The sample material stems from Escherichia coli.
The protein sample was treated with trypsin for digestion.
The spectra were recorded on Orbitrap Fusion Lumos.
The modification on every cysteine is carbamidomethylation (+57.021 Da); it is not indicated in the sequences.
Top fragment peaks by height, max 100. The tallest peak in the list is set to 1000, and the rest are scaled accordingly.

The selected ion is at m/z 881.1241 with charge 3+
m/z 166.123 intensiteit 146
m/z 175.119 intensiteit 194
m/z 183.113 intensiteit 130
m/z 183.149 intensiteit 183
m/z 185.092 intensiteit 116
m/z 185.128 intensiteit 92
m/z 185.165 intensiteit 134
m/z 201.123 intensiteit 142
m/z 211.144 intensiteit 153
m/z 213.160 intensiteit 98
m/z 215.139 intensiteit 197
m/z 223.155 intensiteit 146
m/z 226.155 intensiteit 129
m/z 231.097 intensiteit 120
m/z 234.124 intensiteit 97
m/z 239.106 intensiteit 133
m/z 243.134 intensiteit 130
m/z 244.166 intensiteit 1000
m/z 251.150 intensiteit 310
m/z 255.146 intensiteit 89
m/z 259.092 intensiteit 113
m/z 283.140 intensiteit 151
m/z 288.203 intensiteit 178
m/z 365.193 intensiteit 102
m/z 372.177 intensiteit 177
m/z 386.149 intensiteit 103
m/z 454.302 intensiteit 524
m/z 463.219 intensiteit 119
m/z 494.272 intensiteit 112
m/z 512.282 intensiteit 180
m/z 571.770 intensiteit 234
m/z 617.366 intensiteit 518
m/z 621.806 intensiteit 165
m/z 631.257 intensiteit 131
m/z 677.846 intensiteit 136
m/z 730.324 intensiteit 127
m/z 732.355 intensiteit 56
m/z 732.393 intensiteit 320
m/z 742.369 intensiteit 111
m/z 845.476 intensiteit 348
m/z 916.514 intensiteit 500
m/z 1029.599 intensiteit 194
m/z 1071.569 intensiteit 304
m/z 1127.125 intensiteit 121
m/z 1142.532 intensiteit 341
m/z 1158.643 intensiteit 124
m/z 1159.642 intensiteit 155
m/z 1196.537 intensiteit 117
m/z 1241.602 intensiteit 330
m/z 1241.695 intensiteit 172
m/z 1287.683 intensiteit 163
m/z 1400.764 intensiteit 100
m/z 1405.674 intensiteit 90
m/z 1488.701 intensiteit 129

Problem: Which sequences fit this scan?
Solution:
* KTPGGAPSTSEEVLEELALDYPLPK, almost certain

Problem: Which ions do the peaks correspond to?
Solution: y2 244.166 | y4 454.302 | y5 617.366 | y6 732.393 | y7 845.476 | y8 916.514 | y9 1029.599 | y10 1158.643 | y11 1287.683 | y12 1400.764 | b6 512.282 | b12 1142.532 | b12²⁺ 571.770 | b13 1241.602 | b14²⁺ 677.846 | b15²⁺ 742.369 | y2-H2O 226.155 | b6-H2O 494.272 | int PL-CO 183.149 | int PS 185.092 | int LA 185.128 | int VL-CO 185.165 | int PL 211.144 | int VL 213.160 | int LE-CO 215.139 | int EE-CO 231.097 | int LE 243.134 | int EE 259.092 | int PGGA 283.140 | int LEE 372.177 | int ALDY 463.219 | int PSTSEE 631.257 | y10 M+1 1159.642

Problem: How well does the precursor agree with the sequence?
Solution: The calculated value is m/z 881.1251, and the resulting error is -1.1 ppm.

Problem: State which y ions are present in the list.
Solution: y2, y4, y5, y6, y7, y8, y9, y10, y11 and y12.